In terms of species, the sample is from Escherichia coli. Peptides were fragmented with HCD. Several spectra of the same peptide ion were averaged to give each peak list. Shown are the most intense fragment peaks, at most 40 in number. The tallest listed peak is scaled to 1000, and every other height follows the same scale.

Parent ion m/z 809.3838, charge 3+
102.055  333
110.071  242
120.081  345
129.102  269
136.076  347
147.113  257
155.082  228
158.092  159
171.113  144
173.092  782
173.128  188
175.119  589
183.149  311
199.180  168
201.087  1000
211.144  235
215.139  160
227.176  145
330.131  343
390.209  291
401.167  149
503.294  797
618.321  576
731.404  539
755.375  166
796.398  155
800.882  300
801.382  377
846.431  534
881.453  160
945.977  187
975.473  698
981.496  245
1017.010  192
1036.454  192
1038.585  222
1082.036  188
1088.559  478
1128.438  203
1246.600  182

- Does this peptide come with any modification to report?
  Yes, the peptide carries a sodium ion in place of a proton on E6 and oxidation on M7.

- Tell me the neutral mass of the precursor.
  Applying (m/z − 1.00728) × 3 yields 2425.130 Da.

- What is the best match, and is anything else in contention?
  AEEAAEM[+15.9949]AISSPLLEDIDLSGAR and a sodium ion in place of a proton (+21.982 Da), position not fixed by the fragments (99%)

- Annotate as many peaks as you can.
  102.055  immonium E
158.092  y1-NH3
173.092  a2
175.119  y1
183.149  internal PL-CO
199.180  internal LL-CO
201.087  b2
211.144  internal PL
227.176  internal LL
330.131  b3
390.209  y4
401.167  b4
503.294  y5
618.321  y6
731.404  y7
846.431  y8
975.473  y9
1088.559  y10

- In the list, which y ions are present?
  y1, y4, y5, y6, y7, y8, y9 and y10.

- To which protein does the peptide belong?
  Cell division protein FtsZ (ftsZ, P0A9A6), residues 236 to 258.

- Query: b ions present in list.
  b2, b3 and b4.